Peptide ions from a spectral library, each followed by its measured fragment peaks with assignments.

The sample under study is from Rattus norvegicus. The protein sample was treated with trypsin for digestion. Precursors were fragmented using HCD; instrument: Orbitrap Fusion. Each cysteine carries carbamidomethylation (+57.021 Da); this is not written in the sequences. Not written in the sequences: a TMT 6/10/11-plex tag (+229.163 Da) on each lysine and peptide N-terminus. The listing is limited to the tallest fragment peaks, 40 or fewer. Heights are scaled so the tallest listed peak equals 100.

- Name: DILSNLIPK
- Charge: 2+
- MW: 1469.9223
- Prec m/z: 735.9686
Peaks
peak 120.081 / 12
peak 136.076 / 13
peak 175.119 / 6
peak 176.160 / 5
peak 181.599 / 7
peak 188.160 / 7
peak 202.082 / 5 int(SN)
peak 230.170 / 70 cleaved tag
peak 248.181 / 26
peak 273.212 / 9
peak 315.166 / 7 int(LSN)
peak 316.201 / 4
peak 345.197 / 50 b1
peak 365.239 / 8
peak 376.276 / 25 y1
peak 386.260 / 6
peak 428.250 / 5 int(ILSN)
peak 430.287 / 15 a2
peak 442.248 / 9
peak 442.750 / 9
peak 458.282 / 28 b2
peak 473.329 / 100 y2
peak 543.370 / 5 a3
peak 571.366 / 20 b3
peak 586.412 / 7 y3
peak 635.320 / 8
peak 640.387 / 5 b4-H2O
peak 648.359 / 4
peak 658.398 / 14 b4
peak 744.445 / 7 a5
peak 754.429 / 7 b5-H2O
peak 755.432 / 7
peak 772.440 / 31 b5
peak 773.443 / 32
peak 857.531 / 9 a6
peak 858.531 / 12
peak 885.524 / 19 b6
peak 886.526 / 29
peak 998.606 / 9 b7
peak 999.610 / 17
Reliability: 99%

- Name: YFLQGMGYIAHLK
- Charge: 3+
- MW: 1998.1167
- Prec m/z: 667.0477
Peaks
peak 120.081 / 13 immonium F
peak 136.075 / 69 immonium Y
peak 193.097 / 6
peak 209.103 / 17 int(AH)
peak 223.155 / 7 int(HL-CO)
peak 230.170 / 59 cleaved tag
peak 248.181 / 28
peak 251.150 / 9 int(HL)
peak 313.713 / 31 y3^2
peak 322.187 / 7 int(IAH)
peak 343.255 / 6
peak 349.232 / 8 y4^2
peak 365.239 / 13 a1
peak 376.276 / 100 y1
peak 391.226 / 8
peak 393.234 / 29 b1
peak 414.292 / 12
peak 419.737 / 17
peak 489.360 / 94 y2
peak 512.307 / 8 a2
peak 527.376 / 9
peak 540.302 / 45 b2
peak 625.392 / 7 a3
peak 626.419 / 38 y3
peak 653.386 / 35 b3
peak 656.419 / 10
peak 670.413 / 7
peak 697.456 / 33 y4
peak 753.450 / 7 a4
peak 770.462 / 15
peak 781.445 / 30 b4
peak 810.541 / 7 y5
peak 838.466 / 57 b5
peak 851.483 / 7
peak 851.985 / 13
peak 941.512 / 9 a6
peak 969.507 / 17 b6
peak 1026.528 / 58 b7
peak 1161.595 / 15 a8
peak 1189.590 / 21 b8
Reliability: 99%

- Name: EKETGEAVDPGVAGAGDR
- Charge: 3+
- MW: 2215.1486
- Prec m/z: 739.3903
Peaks
peak 155.081 / 9 int(PG)
peak 158.092 / 5 y1-NH3
peak 175.119 / 26 y1
peak 230.170 / 20 cleaved tag
peak 254.150 / 7 int(PGV)
peak 270.108 / 5 int(DPG)
peak 325.187 / 4 int(PGVA)
peak 330.141 / 5 y3-NH3
peak 331.218 / 4 a1
peak 359.213 / 6 b1
peak 409.264 / 8
peak 423.260 / 9 b3^2
peak 458.199 / 3 y5-NH3
peak 459.787 / 4
peak 473.784 / 3 b4^2
peak 475.226 / 10 y5
peak 502.296 / 9 b5^2
peak 546.263 / 13 y6
peak 552.819 / 27
peak 566.817 / 43 b6^2
peak 588.338 / 9
peak 602.335 / 23 b7^2
peak 625.294 / 4
peak 637.872 / 3
peak 645.331 / 5 y7
peak 651.869 / 6 b8^2
peak 702.352 / 12 y8
peak 709.382 / 38 b9^2
peak 781.394 / 4 y9-H2O
peak 782.382 / 5 y9-NH3
peak 786.419 / 5 b11^2
peak 799.405 / 100 y9
peak 974.500 / 4
peak 975.499 / 4
peak 1132.624 / 6 b6
peak 1203.660 / 4 b7
peak 1259.631 / 4
peak 1260.630 / 6
peak 1262.638 / 5
peak 1263.639 / 5
Reliability: 99%

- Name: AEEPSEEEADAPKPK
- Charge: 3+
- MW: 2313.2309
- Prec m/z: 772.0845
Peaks
peak 173.149 / 7
peak 186.153 / 5
peak 188.160 / 8
peak 230.170 / 100 cleaved tag
peak 241.082 / 9 int(EE-H2O)
peak 248.181 / 9
peak 253.075 / 8
peak 259.092 / 5 int(EE)
peak 273.212 / 12 a1
peak 281.070 / 7
peak 296.124 / 7
peak 301.208 / 17 b1
peak 376.276 / 23 y1
peak 382.119 / 8
peak 386.261 / 28
peak 402.256 / 14 a2
peak 430.251 / 35 b2
peak 443.177 / 6 int(EEPS)
peak 449.196 / 5
peak 455.319 / 12 y2-H2O
peak 464.324 / 21 y4^2
peak 473.329 / 82 y2
peak 482.366 / 5
peak 499.842 / 38 y5^2
peak 526.356 / 11 int(APK)
peak 531.298 / 21 a3
peak 559.293 / 50 b3
peak 656.346 / 6 b4
peak 725.368 / 6 b5-H2O
peak 743.378 / 8 b5
peak 769.515 / 6
peak 841.551 / 6
peak 844.425 / 7 a6
peak 844.559 / 6
peak 872.420 / 13 b6
peak 927.641 / 11 y4
peak 998.678 / 9 y5
peak 1001.463 / 12 b7
peak 1130.508 / 6 b8
peak 1316.570 / 19 b10
Reliability: 99%

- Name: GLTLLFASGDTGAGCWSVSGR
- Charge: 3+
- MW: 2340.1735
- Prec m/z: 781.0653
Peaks
peak 120.080 / 59 immonium F
peak 158.092 / 4 y1-NH3
peak 159.076 / 4 int(AS)
peak 159.091 / 9 immonium W
peak 175.119 / 10 y1
peak 230.170 / 12 cleaved tag
peak 232.140 / 8 y2
peak 248.180 / 6
peak 256.092 / 5 int(GDT-H2O)
peak 260.087 / 5 int(SGD)
peak 274.103 / 5 int(GDT)
peak 287.191 / 5 b1
peak 302.145 / 4 y3-NH3
peak 319.172 / 18 y3
peak 364.249 / 4
peak 372.281 / 5 a2
peak 400.276 / 11 b2
peak 418.241 / 9 y4
peak 457.298 / 4
peak 483.313 / 8 b3-H2O
peak 501.324 / 47 b3
peak 505.273 / 20 y5
peak 586.413 / 13 a4
peak 596.397 / 8 b4-H2O
peak 614.408 / 100 b4
peak 691.352 / 15 y6
peak 699.497 / 8 a5
peak 727.492 / 94 b5
peak 846.564 / 5 a6
peak 851.383 / 7 y7
peak 874.560 / 30 b6
peak 908.404 / 33 y8
peak 945.598 / 12 b7
peak 979.442 / 11 y9
peak 1032.629 / 4 b8
peak 1036.463 / 25 y10
peak 1137.510 / 13 y11
peak 1252.537 / 6 y12
peak 1309.556 / 6 y13
peak 1396.590 / 4 y14
Reliability: 99%

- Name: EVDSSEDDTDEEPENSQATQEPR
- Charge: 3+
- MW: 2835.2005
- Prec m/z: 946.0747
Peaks
peak 121.999 / 10
peak 138.055 / 21
peak 142.007 / 13
peak 148.915 / 14
peak 175.119 / 23 y1
peak 177.373 / 14
peak 217.081 / 24 int(SE)
peak 227.103 / 14 int(EP)
peak 230.171 / 20 cleaved tag
peak 240.457 / 17
peak 252.099 / 15
peak 255.145 / 33 y2-NH3
peak 272.172 / 100 y2
peak 276.563 / 14
peak 312.222 / 15
peak 359.213 / 33 b1
peak 483.778 / 15
peak 562.356 / 18
peak 573.309 / 53 b3
peak 627.998 / 17
peak 630.322 / 30 y5
peak 701.361 / 37 y6
peak 729.361 / 19 b5-H2O
peak 747.369 / 19 b5
peak 757.788 / 17
peak 829.415 / 16 y7
peak 876.413 / 23 b6
peak 880.990 / 18
peak 991.442 / 29 b7
peak 1030.494 / 18 y9
peak 1106.469 / 41 b8
peak 1182.761 / 19
peak 1256.589 / 56 y11
peak 1322.547 / 19 b10
peak 1506.249 / 26
peak 1578.493 / 18
peak 1686.975 / 17
Reliability: 99%